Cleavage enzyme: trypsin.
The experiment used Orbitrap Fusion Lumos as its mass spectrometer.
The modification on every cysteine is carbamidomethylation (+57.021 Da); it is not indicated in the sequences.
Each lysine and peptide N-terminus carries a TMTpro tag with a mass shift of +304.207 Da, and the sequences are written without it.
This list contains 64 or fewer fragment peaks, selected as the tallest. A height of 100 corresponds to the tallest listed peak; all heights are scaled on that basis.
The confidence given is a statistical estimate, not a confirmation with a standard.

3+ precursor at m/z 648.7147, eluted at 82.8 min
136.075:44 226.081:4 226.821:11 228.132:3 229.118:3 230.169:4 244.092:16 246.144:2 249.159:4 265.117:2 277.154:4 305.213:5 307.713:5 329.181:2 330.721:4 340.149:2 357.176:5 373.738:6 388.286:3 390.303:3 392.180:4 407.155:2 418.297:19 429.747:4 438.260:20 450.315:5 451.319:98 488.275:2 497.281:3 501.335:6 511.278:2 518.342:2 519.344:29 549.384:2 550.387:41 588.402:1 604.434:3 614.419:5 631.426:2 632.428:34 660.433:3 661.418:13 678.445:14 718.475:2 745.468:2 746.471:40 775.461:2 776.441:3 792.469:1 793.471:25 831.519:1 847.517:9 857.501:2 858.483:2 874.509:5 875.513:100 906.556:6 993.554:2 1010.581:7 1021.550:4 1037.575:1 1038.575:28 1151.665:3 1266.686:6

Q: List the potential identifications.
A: LTLNEYLDQVK
Probability: 99%
Other candidates: -

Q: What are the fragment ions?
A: 136.075 = imm(Y), 226.081 = int(NE-H2O), 228.132 = int(LN), 229.118 = int(LD), 244.092 = int(NE), 249.159 = int(YL-CO), 277.154 = int(YL), 305.213 = whole tag, 329.181 = int(TLN), 357.176 = int(LNE), 390.303 = a1, 392.180 = int(YLD), 407.155 = int(NEY), 418.297 = b1, 451.319 = y1, 501.335 = b2-H2O, 519.344 = b2, 550.387 = y2, 604.434 = a3, 614.419 = b3-H2O, 632.428 = b3, 660.433 = y3-H2O, 661.418 = y3-NH3, 678.445 = y3, 718.475 = a4, 746.471 = b4, 775.461 = y4-H2O, 776.441 = y4-NH3, 793.471 = y4, 847.517 = a5, 857.501 = b5-H2O, 858.483 = b5-NH3, 875.513 = b5, 906.556 = y5, 1010.581 = a6, 1021.550 = b6-NH3, 1038.575 = b6, 1151.665 = b7, 1266.686 = b8

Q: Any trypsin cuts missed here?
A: Missed cleavages: none.

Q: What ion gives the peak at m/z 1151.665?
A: The ion b7 accounts for m/z 1151.665: the first 7 residues (LTLNEYL), charge 1+.